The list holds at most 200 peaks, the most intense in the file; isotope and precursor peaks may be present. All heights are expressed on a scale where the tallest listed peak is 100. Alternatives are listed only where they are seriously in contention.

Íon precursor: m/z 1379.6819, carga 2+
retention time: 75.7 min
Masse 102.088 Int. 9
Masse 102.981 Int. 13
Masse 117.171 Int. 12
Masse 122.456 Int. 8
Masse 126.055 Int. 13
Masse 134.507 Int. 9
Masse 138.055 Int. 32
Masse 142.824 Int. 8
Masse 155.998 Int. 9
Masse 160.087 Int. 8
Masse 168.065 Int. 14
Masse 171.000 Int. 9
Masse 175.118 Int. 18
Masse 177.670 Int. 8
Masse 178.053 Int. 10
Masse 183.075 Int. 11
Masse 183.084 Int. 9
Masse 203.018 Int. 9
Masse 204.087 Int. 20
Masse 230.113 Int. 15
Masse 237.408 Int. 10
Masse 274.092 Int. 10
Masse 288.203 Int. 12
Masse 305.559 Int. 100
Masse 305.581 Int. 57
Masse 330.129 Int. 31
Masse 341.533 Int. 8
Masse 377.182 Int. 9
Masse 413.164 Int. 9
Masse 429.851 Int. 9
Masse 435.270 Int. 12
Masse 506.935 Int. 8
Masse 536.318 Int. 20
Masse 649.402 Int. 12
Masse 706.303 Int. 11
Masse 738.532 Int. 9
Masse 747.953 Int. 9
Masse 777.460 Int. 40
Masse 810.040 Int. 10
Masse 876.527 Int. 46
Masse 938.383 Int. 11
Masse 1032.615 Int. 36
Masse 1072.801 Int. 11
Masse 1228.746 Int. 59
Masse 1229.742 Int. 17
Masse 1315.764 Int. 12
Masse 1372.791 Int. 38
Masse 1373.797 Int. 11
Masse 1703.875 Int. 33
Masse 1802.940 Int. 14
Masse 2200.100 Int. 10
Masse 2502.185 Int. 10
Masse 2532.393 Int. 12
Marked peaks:
y11: 1228.746
y7: 876.527
y6: 777.460
y13: 1372.791
y9: 1032.615
y16: 1703.875
b3: 330.129
y4: 536.318
y1: 175.118
y11 isotope: 1229.742
int. TQ: 230.113
y2: 288.203
y12: 1315.764
y3: 435.270
y5: 649.402
b6: 706.303
y13 isotope: 1373.797
b8-H2O: 938.383
b4-H2O: 413.164
int. TQF: 377.182
Possible peptides: {"DDVTQFSYVDSEGSPVGVVQLTFLR": "99%"}
Chemical formula: C123H188N30O42; Theoretical neutral mass: 2757.3497 Da; Protein match: Collagen alpha-2(XI) chain (Col11a2, Q64739); Position in protein: 1617-1641

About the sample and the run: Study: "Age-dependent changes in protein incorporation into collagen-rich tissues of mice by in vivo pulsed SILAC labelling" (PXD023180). The analysed material came from Mus musculus. The sample: treatment: pulsed SILAC heavy lysine diet. Proteins were cut into peptides with trypsin. Fragmentation was carried out by HCD.